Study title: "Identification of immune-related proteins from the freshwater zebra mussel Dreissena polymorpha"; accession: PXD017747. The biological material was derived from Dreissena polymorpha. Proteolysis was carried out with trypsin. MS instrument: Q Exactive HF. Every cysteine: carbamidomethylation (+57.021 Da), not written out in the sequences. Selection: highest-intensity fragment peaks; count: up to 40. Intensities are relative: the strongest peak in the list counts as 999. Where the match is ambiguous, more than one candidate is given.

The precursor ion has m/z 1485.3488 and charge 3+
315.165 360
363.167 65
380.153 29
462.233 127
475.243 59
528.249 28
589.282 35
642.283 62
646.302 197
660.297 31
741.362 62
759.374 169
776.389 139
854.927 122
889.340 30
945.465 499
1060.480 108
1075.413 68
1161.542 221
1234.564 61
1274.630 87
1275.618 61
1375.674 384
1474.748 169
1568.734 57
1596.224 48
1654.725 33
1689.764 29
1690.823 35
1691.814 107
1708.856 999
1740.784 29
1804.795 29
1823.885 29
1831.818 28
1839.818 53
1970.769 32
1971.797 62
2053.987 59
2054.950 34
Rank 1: NSIFTNVAETADGGFFWEGLEDETDPHVTITDWLGNNWR - 0.90
Mods: none | Formula: C200H281N51O66 | Precursor error: +1.0 ppm | Intensity explained: 87% | Bond coverage: 17 of 38 | From protein: phosphoenolpyruvate carboxykinase (GTP) (DPMN_174514, A0A9D4E6I1) | Location: 375-413 | Organism: Dreissena polymorpha | Order not fixed by the main ion series: N1-I3, T5-V7, A8-D12, G13-E18, G19-D22, E23-T24, P26-H27, W33-L34, N37-R39
Assignments:
ion	m/z
b3	315.165
internal FTN	363.167
b4	462.233
y3	475.243
y4	589.282
y5	646.302
b6-NH3	660.297
b7-NH3	759.374
b7	776.389
y14++	854.927
y7	945.465
y8	1060.480
y9	1161.542
y21++	1234.564
y10	1274.630
y11	1375.674
y12	1474.748
y27++	1596.224
b16-NH3	1654.725
y14-H2O	1690.823
y14-NH3	1691.814
y14	1708.856
y15	1823.885
y32++	1839.818
y17	2053.987